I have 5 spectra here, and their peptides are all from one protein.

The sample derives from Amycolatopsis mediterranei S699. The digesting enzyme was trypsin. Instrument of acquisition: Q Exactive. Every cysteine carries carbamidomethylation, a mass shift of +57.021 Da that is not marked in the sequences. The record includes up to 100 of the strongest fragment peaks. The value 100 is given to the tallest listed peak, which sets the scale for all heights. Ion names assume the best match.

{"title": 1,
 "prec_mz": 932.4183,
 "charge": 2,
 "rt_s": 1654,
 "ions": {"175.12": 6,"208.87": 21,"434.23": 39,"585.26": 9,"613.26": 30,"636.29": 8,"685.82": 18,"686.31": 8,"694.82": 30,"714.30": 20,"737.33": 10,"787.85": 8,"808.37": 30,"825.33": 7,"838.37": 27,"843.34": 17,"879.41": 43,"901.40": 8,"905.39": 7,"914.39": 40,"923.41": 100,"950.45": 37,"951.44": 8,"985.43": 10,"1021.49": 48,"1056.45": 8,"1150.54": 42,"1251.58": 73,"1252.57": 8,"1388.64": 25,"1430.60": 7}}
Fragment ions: [(175.12, "y(1) +R"), (434.23, "y(4) +STA"), (636.29, "y(6) +SD"), (737.33, "y(7) +T"), (808.37, "y(8) +A"), (879.41, "y(9) +A"), (950.45, "y(10) +A"), (1021.49, "y(11) +A"), (1150.54, "y(12) +E"), (1251.58, "y(13) +T"), (1388.64, "y(14) +H"), (694.82, "y(14)^2"), (787.85, "y(16)^2 +GE"), (838.37, "y(17)^2 +T"), (613.26, "b(6)"), (714.30, "b(7) +T"), (843.34, "b(8) +E"), (914.39, "b(9) +A"), (985.43, "b(10) +A"), (1056.45, "b(11) +A"), (1430.60, "b(15)"), (685.82, "y(14)-H2O^2"), (686.31, "y(14)-NH3^2"), (825.33, "b(8)-H2O"), (923.41, "parent-H2O^2")]
Leading candidate: STTGEHTEAAAATSDSTAR (confidence 0.99)

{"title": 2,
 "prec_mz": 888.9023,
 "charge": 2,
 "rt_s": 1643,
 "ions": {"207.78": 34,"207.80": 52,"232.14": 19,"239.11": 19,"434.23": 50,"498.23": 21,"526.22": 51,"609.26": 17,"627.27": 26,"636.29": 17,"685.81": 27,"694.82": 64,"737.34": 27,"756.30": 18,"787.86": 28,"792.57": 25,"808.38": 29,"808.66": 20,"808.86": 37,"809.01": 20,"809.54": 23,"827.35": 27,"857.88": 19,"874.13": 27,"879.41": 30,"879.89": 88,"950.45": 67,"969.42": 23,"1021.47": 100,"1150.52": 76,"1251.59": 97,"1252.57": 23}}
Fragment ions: [(434.23, "y(4)"), (636.29, "y(6) +SD"), (737.34, "y(7) +T"), (808.38, "y(8) +A"), (879.41, "y(9) +A"), (950.45, "y(10) +A"), (1021.47, "y(11) +A"), (1150.52, "y(12) +E"), (1251.59, "y(13) +T"), (694.82, "y(14)^2 +H"), (787.86, "y(16)^2 +GE"), (526.22, "b(5)"), (627.27, "b(6) +T"), (756.30, "b(7) +E"), (827.35, "b(8) +A"), (969.42, "b(10) +AA"), (685.81, "y(14)-H2O^2"), (609.26, "b(6)-H2O"), (498.23, "a(5)"), (879.89, "parent-H2O^2"), (239.11, "int. HT")]
Leading candidate: TTGEHTEAAAATSDSTAR (confidence 0.99)

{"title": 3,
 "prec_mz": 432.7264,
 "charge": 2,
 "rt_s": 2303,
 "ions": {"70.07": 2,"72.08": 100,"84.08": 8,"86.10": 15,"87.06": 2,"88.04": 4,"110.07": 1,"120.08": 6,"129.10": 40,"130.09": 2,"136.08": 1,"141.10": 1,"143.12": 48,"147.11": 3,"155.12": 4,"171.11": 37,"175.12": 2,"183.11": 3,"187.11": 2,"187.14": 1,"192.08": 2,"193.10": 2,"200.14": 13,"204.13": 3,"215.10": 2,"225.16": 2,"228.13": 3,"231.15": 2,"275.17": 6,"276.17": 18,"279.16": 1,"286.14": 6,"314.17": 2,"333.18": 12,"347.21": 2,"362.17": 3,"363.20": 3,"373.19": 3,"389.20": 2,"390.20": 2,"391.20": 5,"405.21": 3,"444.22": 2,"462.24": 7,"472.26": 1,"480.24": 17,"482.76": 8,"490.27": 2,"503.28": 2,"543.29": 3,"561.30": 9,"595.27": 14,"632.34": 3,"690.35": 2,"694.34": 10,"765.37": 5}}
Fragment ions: [(333.18, "y(3) +KAD"), (480.24, "y(4) +F"), (595.27, "y(5) +D"), (694.34, "y(6) +V"), (765.37, "y(7) +A"), (171.11, "b(2) +VA"), (462.24, "y(4)-H2O"), (143.12, "a(2)"), (187.11, "int. VD-CO"), (200.14, "int. KA"), (215.10, "int. VD"), (276.17, "int. FK"), (286.14, "int. AVD"), (347.21, "int. FKA"), (362.17, "int. VDF"), (391.20, "int. DFK"), (490.27, "int. VDFK"), (72.08, "imm. V"), (84.08, "imm. K-NH3"), (88.04, "imm. D"), (120.08, "imm. F")]
Leading candidate: VAVDFKAD (confidence 0.99)

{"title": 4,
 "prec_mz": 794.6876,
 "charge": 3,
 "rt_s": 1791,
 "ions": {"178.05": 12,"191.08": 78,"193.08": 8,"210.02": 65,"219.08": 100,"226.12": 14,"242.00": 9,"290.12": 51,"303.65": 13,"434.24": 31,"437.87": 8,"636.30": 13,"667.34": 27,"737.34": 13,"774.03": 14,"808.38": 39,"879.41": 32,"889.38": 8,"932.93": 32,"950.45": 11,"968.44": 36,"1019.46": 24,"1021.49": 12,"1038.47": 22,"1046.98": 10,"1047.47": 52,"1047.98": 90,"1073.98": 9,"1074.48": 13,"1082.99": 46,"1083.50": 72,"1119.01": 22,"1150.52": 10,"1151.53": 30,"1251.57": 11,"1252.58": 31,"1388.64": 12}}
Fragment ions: [(434.24, "y(4)"), (636.30, "y(6) +SD"), (737.34, "y(7) +T"), (808.38, "y(8) +A"), (879.41, "y(9) +A"), (950.45, "y(10) +A"), (1021.49, "y(11) +A"), (1150.52, "y(12) +E"), (1251.57, "y(13) +T"), (1388.64, "y(14) +H"), (1046.98, "y(22)^2"), (219.08, "b(2) +M[+15.9949]A"), (290.12, "b(3) +A"), (1073.98, "y(23)-NH3^2"), (226.12, "b(3)-CH4SO"), (191.08, "a(2)"), (1074.48, "y(23)-NH3^2 13C")]
Leading candidate: M[+15.9949]AAGTASTTGEHTEAAAATSDSTAR (confidence 0.99)

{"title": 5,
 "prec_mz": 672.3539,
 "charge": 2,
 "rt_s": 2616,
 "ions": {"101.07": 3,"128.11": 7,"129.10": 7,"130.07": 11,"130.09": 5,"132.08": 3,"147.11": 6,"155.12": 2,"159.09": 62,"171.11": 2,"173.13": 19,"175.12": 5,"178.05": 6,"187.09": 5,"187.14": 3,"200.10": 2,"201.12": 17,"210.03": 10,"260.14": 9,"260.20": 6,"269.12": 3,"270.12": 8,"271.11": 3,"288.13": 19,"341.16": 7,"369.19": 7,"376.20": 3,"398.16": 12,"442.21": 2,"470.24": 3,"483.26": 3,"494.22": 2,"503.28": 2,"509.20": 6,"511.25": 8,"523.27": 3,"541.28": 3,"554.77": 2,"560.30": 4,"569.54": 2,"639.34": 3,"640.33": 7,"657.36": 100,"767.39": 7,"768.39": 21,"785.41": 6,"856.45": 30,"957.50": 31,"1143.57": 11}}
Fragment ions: [(147.11, "y(1) +K"), (260.20, "y(2) +L"), (503.28, "y(4) +NE"), (560.30, "y(5) +G"), (657.36, "y(6) +P"), (785.41, "y(7) +Q"), (856.45, "y(8) +A"), (957.50, "y(9) +T"), (1143.57, "y(10) +W"), (201.12, "b(2) +VT"), (129.10, "y(1)-H2O"), (130.09, "y(1)-NH3"), (639.34, "y(6)-H2O"), (640.33, "y(6)-NH3"), (767.39, "y(7)-H2O"), (768.39, "y(7)-NH3"), (369.19, "b(3)-H2O"), (470.24, "b(4)-H2O"), (541.28, "b(5)-H2O"), (173.13, "a(2)"), (200.10, "int. AQ"), (260.14, "int. TW-CO"), (269.12, "int. PGN"), (270.12, "int. TW-H2O"), (288.13, "int. TW"), (398.16, "int. PGNE"), (511.25, "int. PGNEL"), (101.07, "imm. Q"), (159.09, "imm. W")]
Leading candidate: VTWTAQPGNELK (confidence 0.99)

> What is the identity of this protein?
YncI copper-binding domain-containing protein (RAM_00475, A0A9R0NQ68).

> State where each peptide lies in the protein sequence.
VAVDFKAD (64-71), VTWTAQPGNELK (113-124), MAAGTASTTGEHTEAAAATSDSTAR (196-220), STTGEHTEAAAATSDSTAR (202-220), TTGEHTEAAAATSDSTAR (203-220).

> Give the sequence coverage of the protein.
Out of 255 residues, 45; that is 18%.